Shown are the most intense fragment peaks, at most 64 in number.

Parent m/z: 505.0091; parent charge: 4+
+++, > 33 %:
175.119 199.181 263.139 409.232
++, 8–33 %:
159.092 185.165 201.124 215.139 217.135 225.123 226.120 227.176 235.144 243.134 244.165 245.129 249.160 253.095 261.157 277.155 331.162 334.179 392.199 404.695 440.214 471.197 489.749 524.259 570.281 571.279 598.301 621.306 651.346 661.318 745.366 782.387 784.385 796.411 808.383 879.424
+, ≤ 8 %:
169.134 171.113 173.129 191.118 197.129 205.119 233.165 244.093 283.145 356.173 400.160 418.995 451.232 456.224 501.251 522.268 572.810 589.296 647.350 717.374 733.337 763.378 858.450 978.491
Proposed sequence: ENKPFFLYVAFHDPHR
Reliability: 99%
Chemical formula: C97H133N25O23; Monoisotopic mass: 2016.0006 Da; Precursor error: +3.3 ppm; Matched intensity: 64%; Bond coverage: 10 of 15; Protein match: N-sulfoglucosamine sulfohydrolase (A0A8R2AMQ8); Residues: 172-187; Order taken from the database: E1-N2, K3-F6, P14-H15
Matched peaks: 171.113 is internal VA, 175.119 is y1, 205.119 is y3++, 217.135 is internal PF-CO, 226.120 is b4-H2O++, 235.144 is internal YV-CO, 244.093 is b2, 245.129 is internal PF, 249.160 is internal LY-CO, 253.095 is internal HD, 263.139 is internal YV, 277.155 is internal LY, 331.162 is y5++, 334.179 is internal YVA, 356.173 is internal AFH, 392.199 is internal PFF, 400.160 is internal FHD, 404.695 is y6++, 409.232 is y3, 440.214 is y7++, 451.232 is b4-H2O, 471.197 is internal AFHD, 489.749 is y8++, 524.259 is y4, 571.279 is y9++, 598.301 is b5-H2O, 661.318 is y5, 745.366 is b6-H2O, 763.378 is b6, 808.383 is y6, 858.450 is b7-H2O, 879.424 is y7, 978.491 is y8

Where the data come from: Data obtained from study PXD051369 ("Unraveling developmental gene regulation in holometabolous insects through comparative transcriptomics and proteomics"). This one is from Bombyx mori. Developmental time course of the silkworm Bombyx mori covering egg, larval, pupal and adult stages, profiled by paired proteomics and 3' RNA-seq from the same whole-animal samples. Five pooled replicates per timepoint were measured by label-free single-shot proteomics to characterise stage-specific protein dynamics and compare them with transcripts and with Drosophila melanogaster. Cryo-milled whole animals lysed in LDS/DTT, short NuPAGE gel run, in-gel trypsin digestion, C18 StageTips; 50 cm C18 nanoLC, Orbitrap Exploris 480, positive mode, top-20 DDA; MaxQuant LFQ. Sample details: material: whole animal; time: egg, freshly laid (white); stage: egg. Digest: trypsin. For these measurements the instrument was Orbitrap Exploris 480 and fragmentation was done by HCD.